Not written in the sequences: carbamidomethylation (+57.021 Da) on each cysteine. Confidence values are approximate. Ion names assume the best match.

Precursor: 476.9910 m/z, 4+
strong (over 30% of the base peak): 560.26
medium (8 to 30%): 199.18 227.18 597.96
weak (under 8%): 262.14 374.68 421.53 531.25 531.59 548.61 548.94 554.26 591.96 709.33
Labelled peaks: 262.14 = y_2, 374.68 = y_7^2+, 421.53 = y_11^3+, 531.25 = y_14^3+, 560.26 = y_15^3+, 597.96 = y_16^3+, 227.18 = b_2, 548.61 = b_15^3+, 199.18 = a_2, 531.59 = y_14^3+ isotope, 548.94 = b_15^3+ isotope
Likeliest peptide: IISSIEQKEEN(deam)KGGEDK - leaning
Observed mass: 1903.935 Da

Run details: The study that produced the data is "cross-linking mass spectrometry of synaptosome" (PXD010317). Sample organism: Mus musculus. Protease for the digest: trypsin. Fragmentation was carried out by CID, with LTQ Orbitrap Elite as the instrument.